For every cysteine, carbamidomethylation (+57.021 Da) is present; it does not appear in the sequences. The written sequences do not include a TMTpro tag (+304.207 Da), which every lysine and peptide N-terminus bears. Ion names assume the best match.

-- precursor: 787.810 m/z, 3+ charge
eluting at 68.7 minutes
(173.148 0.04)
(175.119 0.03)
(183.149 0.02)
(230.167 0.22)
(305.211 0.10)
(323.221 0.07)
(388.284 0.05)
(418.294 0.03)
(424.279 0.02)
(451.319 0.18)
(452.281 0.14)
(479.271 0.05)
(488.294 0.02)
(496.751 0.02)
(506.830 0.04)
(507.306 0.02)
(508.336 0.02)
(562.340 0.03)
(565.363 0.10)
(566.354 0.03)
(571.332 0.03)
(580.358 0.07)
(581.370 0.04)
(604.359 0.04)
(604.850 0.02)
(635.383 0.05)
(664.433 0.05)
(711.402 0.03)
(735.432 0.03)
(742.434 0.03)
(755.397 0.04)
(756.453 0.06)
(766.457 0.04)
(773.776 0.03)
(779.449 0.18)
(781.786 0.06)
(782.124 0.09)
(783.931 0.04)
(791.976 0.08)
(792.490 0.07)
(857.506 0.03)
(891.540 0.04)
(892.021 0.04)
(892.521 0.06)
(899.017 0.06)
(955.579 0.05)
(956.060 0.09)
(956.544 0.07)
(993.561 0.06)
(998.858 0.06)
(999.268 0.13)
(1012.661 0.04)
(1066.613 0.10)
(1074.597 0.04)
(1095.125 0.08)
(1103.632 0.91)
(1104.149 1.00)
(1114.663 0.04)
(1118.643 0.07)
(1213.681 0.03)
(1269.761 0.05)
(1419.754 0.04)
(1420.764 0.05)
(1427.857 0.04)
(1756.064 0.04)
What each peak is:
m/z 451.319: y1 +K
m/z 580.358: y2 +E
m/z 1012.661: y3 +K
m/z 506.830: y3 2+
m/z 1269.761: y5 +QE
m/z 635.383: y5 2+
m/z 735.432: y7 2+ +TV
m/z 791.976: y8 2+ +L
m/z 899.017: y10 2+ +VD
m/z 955.579: y11 2+ +I
m/z 452.281: b1 +F
m/z 565.363: b2 +I
m/z 664.433: b3 +V
m/z 779.449: b4 +D
m/z 891.540: b10 2+
m/z 956.060: b11 2+ +E
m/z 562.340: y2-H2O
m/z 424.279: a1
m/z 782.124: precursor-NH3 3+
m/z 305.211: cleaved tag
Match: FIVDLTVQEKEK (99%)
Modifications: only the fixed ones
Theoretical neutral mass: 2360.4137 Da
Matched intensity: 27%
Bonds covered: 9 of 11
Stretches of unproven order: T6-V7, Q8-E9

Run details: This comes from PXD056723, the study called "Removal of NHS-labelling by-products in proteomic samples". The study's record names Homo sapiens and Bos taurus. Recorded for this sample: strain: Expi293; material: cell line tryptic peptides; treatment: Tris quench. Protein cleavage by trypsin. The spectra come from Orbitrap Ascend, and fragmentation was by HCD.